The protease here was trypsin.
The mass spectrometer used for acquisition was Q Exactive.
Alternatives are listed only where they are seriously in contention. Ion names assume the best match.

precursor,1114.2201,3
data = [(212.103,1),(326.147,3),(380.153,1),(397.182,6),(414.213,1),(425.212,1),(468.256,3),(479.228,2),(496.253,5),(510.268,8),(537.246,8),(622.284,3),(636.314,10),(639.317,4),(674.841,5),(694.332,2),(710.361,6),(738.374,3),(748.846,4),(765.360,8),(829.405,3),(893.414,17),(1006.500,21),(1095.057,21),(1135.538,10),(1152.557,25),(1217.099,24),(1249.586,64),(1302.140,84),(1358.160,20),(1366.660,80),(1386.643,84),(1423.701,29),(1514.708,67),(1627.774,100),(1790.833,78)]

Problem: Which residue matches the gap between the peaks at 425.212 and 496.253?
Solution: The gap is 71.041, which matches alanine (A), residue mass 71.037.

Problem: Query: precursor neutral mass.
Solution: Subtract 1.00728 from the m/z and multiply the result by 3: 3339.638 Da.

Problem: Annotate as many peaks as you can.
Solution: 537.246 = y5 | 636.314 = y6 | 765.360 = y7 | 893.414 = y8 | 1006.500 = y9 | 1135.538 = y10 | 1249.586 = y11 | 1386.643 = y12 | 1514.708 = y13 | 1627.774 = y14 | 1790.833 = y15 | 1095.057 = y19++ | 1217.099 = y21++ | 1302.140 = y23++ | 425.212 = b4 | 496.253 = b5 | 738.374 = b7 | 1152.557 = b11 | 748.846 = y13-H2O++ | 1358.160 = y24-NH3++ | 479.228 = b5-NH3 | 468.256 = a5 | 212.103 = int(PN) | 326.147 = int(PNN) | 397.182 = int(PNNA) | 510.268 = int(PNNAL)

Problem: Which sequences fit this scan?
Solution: VPNNALEGLEN(deam)LTALYLQHNEIQEVGSSMR
Certainty: 98%